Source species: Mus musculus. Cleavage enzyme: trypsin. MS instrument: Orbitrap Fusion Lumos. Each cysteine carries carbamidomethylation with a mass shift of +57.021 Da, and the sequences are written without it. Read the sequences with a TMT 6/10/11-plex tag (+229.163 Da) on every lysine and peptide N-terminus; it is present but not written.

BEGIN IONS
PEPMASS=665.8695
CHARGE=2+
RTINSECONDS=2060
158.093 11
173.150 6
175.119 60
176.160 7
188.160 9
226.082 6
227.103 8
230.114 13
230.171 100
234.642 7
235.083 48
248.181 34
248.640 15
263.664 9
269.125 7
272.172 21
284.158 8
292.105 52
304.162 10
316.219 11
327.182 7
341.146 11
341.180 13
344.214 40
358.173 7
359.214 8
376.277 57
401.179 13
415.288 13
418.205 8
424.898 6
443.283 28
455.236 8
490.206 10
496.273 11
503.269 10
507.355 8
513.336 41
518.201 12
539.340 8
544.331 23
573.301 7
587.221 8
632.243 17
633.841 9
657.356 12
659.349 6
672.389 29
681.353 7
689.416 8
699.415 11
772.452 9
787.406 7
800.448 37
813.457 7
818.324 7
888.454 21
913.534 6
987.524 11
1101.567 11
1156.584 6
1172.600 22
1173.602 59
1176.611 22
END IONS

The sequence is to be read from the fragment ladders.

Precursor m/z = 665.8695, charge = 2+, neutral mass = 1329.724 Da.

y ladder (C-terminus first), start = water + proton (19.018):
y1 175.119: +156.101 = R
y2 304.162: +129.043 = E
y3 418.205: +114.043 = N
y5 659.349: +241.144 = maybe L/I + Q; order not shown
y6 787.406: +128.057 = Q
y7 888.454: +101.048 = T
y8 987.524: +99.070 = V
Delta (MH+ - last y): 343.21 = N with the terminal +229.16

Reading from the N-terminal end, the b series starts at a proton (1.007):
b1 344.214: +343.207 = N with the terminal +229.16
b2 443.283: +99.069 = V
b3 544.331: +101.048 = T
b4 672.389: +128.058 = Q
b5 800.448: +128.059 = Q
b6 913.534: +113.086 = L/I
Going from the last b ion to the whole peptide (MH+ minus water): 399.19 = a gap, not read here

Result: NVTQQINER, 1329.720 Da (calculated). Note that the steps do not separate L from I.

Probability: 99%
Annotation: 158.093 y1-NH3 | 175.119 y1 | 230.171 intact tag | 304.162 y2 | 316.219 a1 | 344.214 b1 | 358.173 int TQQ | 401.179 y3-NH3 | 415.288 a2 | 418.205 y3 | 443.283 b2 | 544.331 b3 | 657.356 precursor-NH3++ | 659.349 y5 | 672.389 b4 | 772.452 a5 | 787.406 y6 | 800.448 b5 | 888.454 y7 | 913.534 b6 | 987.524 y8